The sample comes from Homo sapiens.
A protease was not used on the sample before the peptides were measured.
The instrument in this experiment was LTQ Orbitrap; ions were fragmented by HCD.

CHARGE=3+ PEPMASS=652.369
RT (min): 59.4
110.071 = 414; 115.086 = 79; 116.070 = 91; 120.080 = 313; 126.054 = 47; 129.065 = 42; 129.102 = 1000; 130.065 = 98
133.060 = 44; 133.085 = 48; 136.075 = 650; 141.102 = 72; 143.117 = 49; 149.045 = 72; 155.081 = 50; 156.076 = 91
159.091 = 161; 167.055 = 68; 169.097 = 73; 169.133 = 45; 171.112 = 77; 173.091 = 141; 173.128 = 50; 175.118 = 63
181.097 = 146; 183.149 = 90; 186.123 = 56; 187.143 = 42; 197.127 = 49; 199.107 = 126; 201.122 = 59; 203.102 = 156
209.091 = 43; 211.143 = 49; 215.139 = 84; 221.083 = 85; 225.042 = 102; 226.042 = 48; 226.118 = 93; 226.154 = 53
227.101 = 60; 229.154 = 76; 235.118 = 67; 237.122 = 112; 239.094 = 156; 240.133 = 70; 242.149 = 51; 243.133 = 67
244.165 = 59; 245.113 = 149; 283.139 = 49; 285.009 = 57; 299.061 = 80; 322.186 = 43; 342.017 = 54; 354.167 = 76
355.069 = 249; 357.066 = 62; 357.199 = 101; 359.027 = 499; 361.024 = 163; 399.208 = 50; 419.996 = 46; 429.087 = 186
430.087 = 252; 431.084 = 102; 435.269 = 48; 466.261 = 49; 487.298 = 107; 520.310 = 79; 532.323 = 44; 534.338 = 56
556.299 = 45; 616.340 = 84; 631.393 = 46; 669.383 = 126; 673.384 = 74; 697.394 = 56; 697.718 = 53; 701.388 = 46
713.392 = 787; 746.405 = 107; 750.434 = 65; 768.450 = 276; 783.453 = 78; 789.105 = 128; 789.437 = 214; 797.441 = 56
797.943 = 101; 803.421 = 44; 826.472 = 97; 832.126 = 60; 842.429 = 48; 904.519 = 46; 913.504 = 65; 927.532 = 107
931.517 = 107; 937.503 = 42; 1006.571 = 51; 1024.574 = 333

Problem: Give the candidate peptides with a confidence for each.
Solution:
#1 HPHALLVYPTLPEALQR: very strong

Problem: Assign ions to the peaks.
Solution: y6 at 713.392 | immonium Y at 136.075 | immonium H at 110.071 | y9 at 1024.574 | b7 at 768.450 | b6 at 669.383 | y8 at 927.532 | y4 at 487.298 | b8 at 931.517 | y6++ at 357.199 | y7 at 826.472 | y5 at 616.340 | y14-H2O++ at 783.453 | b3-H2O at 354.167 | b2 at 235.118 | b8-H2O at 913.504 | b7-H2O at 750.434 | y1 at 175.118 | y9-H2O at 1006.571 | b8++ at 466.261 | int(HALL) at 435.269 | int(PHALLV) at 631.393 | b5 at 556.299 | int(PHALL) at 532.323 | int(HAL) at 322.186